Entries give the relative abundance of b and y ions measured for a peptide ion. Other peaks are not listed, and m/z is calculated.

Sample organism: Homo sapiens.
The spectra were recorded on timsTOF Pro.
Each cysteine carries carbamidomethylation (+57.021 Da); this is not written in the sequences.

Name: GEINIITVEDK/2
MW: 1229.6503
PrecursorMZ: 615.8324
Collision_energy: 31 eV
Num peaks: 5
414.198 693 b(4)
527.282 146 b(5)
704.383 999 y(6)
741.414 671 b(7)
817.467 255 y(7)

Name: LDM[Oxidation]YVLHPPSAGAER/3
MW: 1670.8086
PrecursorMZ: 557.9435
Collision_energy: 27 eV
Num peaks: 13
376.154 364 b(3)
392.701 520 y(8)++
503.257 999 y(5)
517.773 587 y(10)++
539.217 756 b(4)
567.307 817 y(11)++
638.285 580 b(5)
648.838 533 y(12)++
687.342 385 y(7)
751.370 587 b(6)
784.395 722 y(8)
921.454 344 y(9)
985.481 182 b(8)

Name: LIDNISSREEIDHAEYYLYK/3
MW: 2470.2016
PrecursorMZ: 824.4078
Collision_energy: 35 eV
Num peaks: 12
227.175 408 b(2)
423.260 457 y(3)
543.766 847 y(8)++
586.324 384 y(4)
601.280 713 y(9)++
749.387 609 y(5)
761.878 560 b(13)++
861.918 420 b(15)++
1008.489 999 y(16)++
1024.982 603 b(17)++
1081.524 274 b(18)++
1123.024 274 y(18)++

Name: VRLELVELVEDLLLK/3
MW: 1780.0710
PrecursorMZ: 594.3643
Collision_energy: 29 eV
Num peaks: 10
249.655 999 b(4)++
498.303 479 b(4)
601.392 804 y(5)
611.388 309 b(5)
730.435 154 y(6)
829.503 796 y(7)
839.499 828 b(7)
952.583 544 b(8)
1051.651 422 b(9)
1071.630 869 y(9)

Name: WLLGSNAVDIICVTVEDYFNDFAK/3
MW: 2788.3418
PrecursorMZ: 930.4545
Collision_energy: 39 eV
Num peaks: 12
594.288 710 y(5)
742.388 999 b(7)
841.457 479 b(8)
860.898 959 y(14)++
904.420 530 y(7)
956.484 400 b(9)
1019.447 530 y(8)
1069.568 550 b(10)
1148.490 460 y(9)
1182.652 479 b(11)
1247.558 350 y(10)
1348.606 619 y(11)

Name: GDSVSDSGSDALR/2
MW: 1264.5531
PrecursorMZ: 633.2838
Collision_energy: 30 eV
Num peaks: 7
260.088 539 b(3)
474.267 999 y(4)
618.321 354 y(6)
705.353 760 y(7)
820.380 477 y(8)
907.412 884 y(9)
1091.449 318 b(12)

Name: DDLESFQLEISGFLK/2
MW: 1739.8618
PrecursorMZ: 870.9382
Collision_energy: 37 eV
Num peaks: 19
231.061 999 b(2)
344.145 726 b(3)
407.265 427 y(3)
464.287 740 y(4)
473.188 672 b(4)
551.319 327 y(5)
560.220 340 b(5)
664.403 54 y(6)
707.288 486 b(6)
793.445 304 y(7)
835.347 50 b(7)
906.529 736 y(8)
948.431 463 b(8)
1034.588 368 y(9)
1077.474 182 b(9)
1181.656 345 y(10)
1190.558 427 b(10)
1268.688 313 y(11)
1397.731 82 y(12)

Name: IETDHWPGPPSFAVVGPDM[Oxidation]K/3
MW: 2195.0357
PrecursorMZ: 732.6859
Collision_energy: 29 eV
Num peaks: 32
243.134 428 b(2)
282.128 96 y(5)++
294.148 336 y(2)
409.175 711 y(3)
416.715 413 y(8)++
468.714 485 b(8)++
490.250 317 y(9)++
506.228 490 y(4)
517.241 547 b(9)++
563.249 389 y(5)
565.767 567 b(10)++
596.267 322 b(5)
609.283 999 b(11)++
630.818 303 y(12)++
662.318 476 y(6)
682.817 403 b(12)++
707.855 370 y(14)++
718.336 869 b(13)++
761.386 428 y(7)
767.870 735 b(14)++
782.347 279 b(6)
800.895 389 y(15)++
817.404 408 b(15)++
832.423 192 y(8)
845.915 336 b(16)++
926.938 399 y(17)++
936.421 739 b(8)
977.462 547 y(18)++
979.492 730 y(9)
1066.524 264 y(10)
1163.577 43 y(11)
1217.559 43 b(11)

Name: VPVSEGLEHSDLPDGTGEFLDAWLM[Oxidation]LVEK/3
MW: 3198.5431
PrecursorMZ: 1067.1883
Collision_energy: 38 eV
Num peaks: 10
276.155 751 y(2)
632.314 956 b(12)++
635.343 316 y(5)
817.389 999 b(16)++
910.421 760 b(18)++
934.507 316 y(7)
983.955 862 b(19)++
1005.544 606 y(8)
1040.497 427 b(20)++
1263.622 683 b(12)